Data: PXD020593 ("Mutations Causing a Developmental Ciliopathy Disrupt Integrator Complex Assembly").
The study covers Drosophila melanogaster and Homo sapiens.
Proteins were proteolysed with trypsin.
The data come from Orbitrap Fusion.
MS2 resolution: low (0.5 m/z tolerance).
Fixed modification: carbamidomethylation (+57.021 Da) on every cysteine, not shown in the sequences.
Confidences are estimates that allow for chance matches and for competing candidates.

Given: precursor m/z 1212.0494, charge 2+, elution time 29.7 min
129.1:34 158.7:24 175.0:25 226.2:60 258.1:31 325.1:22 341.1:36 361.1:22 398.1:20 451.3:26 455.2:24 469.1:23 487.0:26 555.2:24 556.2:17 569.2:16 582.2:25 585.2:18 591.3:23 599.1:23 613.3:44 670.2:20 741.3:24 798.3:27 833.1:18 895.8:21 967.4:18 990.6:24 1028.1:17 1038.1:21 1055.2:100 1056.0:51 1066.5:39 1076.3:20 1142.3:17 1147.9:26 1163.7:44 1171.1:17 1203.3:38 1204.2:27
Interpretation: KPGADITDYFNYGFNEETWR (99%)
Modifications: none
Molecular formula: C111H151N27O35
Error: -1.0 ppm
Intensity explained: 24%
Cleavages seen: 8 of 19
Protein match: Factor interacting with poly(A) polymerase 1 (Fip1, Q9VN31)
Location: 232-251
Organism: Drosophila melanogaster
Stretches of unproven order: G3-D5, T7-D8, Y9-E16, E17-T18
Peak identities:
129.1 34 n/a
158.7 24 n/a
175.0 25 y(1)
226.2 60 b(2)
258.1 31 n/a
325.1 22 n/a
341.1 36 n/a
361.1 22 y(2)
398.1 20 n/a
451.3 26 n/a
455.2 24 n/a
469.1 23 b(5)
487.0 26 n/a
555.2 24 n/a
556.2 17 n/a
569.2 16 n/a
582.2 25 b(6)
585.2 18 n/a
591.3 23 y(4)
599.1 23 n/a
613.3 44 n/a
670.2 20 n/a
741.3 24 n/a
798.3 27 b(8)
833.1 18 n/a
895.8 21 n/a
967.4 18 n/a
990.6 24 n/a
1028.1 17 n/a
1038.1 21 n/a
1055.2 100 n/a
1056.0 51 n/a
1066.5 39 n/a
1076.3 20 n/a
1142.3 17 n/a
1147.9 26 y(19)^2
1163.7 44 n/a
1171.1 17 n/a
1203.3 38 p-18^2
1204.2 27 n/a